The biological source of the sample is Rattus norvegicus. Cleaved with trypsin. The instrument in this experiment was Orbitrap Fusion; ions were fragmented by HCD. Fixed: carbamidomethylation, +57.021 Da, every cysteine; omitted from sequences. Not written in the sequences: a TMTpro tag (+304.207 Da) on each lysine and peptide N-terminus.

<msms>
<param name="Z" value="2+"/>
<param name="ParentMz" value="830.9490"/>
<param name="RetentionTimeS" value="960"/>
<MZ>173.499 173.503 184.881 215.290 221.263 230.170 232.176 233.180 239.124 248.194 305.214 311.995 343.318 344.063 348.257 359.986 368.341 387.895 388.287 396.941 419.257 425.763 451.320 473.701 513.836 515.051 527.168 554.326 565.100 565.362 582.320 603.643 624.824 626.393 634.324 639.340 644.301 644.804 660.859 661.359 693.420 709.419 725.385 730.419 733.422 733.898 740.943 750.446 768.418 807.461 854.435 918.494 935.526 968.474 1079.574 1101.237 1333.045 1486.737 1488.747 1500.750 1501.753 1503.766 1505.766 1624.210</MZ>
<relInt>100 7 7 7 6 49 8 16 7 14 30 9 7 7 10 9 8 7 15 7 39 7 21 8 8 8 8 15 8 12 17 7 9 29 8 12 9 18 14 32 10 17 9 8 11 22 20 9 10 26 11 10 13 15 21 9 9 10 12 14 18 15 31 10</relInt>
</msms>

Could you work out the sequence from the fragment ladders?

The precursor sits at m/z 830.9490 with charge 2+, so the neutral mass is 1659.883 Da.

The y series goes from the C-terminus, and its starting value is water plus a proton (19.018):
y1 451.320: +432.302 = K(+304.21)
y2 565.362: +114.042 = N
y3 693.420: +128.058 = Q
y4 750.446: +57.026 = G
y5 807.461: +57.015 = G
y6 935.526: +128.065 = Q
y8 1079.574: +144.048 = a mass that would fit G + S
End of the y ladder to MH+: 581.32 = a mass that would fit N + Y, after taking off the terminal +304.21

With a proton (1.007) as the starting point, the b ladder from the N-terminus reads:
b1 419.257: +418.250 = N with the terminal +304.21
b2 582.320: +163.063 = Y
b3 639.340: +57.020 = G
b5 854.435: +215.095 = a mass that would fit N + T, or Q + S
b? 968.474: +114.039 = tentatively N, or G + G
MH+ less water exceeds the last b ion by 674.41, corresponding to a stretch of undetermined residues

Given the precursor mass, the b ion at 639.340 and the y ion at 935.526 break bonds that are 87.03 apart: S

Assigned peptide NYGSQGGQNK, theoretical mass 1659.883 Da.

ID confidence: 0.99
Marked peaks:
- 305.214: tag ion
- 419.257: b_1
- 451.320: y_1
- 554.326: a_2
- 565.362: y_2
- 582.320: b_2
- 639.340: b_3
- 693.420: y_3
- 733.422: y_4-NH3
- 750.446: y_4
- 807.461: y_5
- 854.435: b_5
- 918.494: y_6-NH3
- 935.526: y_6
- 968.474: b_7
- 1079.574: y_8